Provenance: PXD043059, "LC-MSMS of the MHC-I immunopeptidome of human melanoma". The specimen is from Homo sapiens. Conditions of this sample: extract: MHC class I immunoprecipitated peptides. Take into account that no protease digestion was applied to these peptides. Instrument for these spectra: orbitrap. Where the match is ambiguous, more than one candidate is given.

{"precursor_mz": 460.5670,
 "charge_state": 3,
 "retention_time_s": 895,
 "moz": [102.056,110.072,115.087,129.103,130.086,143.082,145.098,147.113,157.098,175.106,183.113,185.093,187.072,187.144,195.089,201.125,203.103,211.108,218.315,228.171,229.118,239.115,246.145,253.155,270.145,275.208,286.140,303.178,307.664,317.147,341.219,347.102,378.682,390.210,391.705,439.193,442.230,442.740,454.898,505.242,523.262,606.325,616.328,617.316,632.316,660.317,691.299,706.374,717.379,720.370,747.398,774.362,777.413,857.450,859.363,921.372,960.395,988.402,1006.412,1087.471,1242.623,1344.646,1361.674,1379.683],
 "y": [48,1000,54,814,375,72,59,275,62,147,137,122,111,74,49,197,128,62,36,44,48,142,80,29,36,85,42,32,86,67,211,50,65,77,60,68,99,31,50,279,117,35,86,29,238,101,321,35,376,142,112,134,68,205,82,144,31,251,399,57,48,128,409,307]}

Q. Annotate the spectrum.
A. 102.056 imm. E | 110.072 imm. H | 129.103 y1-H2O | 130.086 y1-NH3 | 147.113 y1 | 239.115 b2 | 275.208 y2 | 347.102 NCE internal | 378.682 b7-H2O 2+ | 439.193 b8 2+ | 454.898 p-NH3 3+ | 523.262 b5 | 606.325 y5 | 660.317 b6 | 720.370 y6 | 774.362 b7 | 859.363 b8-H2O | 988.402 b9-H2O | 1006.412 b9 | 1087.471 b10-H2O | 1242.623 y11 | 1379.683 p

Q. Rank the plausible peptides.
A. HTINGHNCEVKK - 99%

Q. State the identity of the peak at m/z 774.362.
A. m/z 774.362 is labelled b7, which refers to the first 7 residues (HTINGHN), charge 1+.

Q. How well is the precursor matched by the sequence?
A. Error +1.2 ppm vs. calculated m/z 460.5665.

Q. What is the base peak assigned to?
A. m/z 110.072 represents imm. H, namely the immonium ion of histidine.

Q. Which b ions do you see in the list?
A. b2, b5, b6, b7, b8 and b9.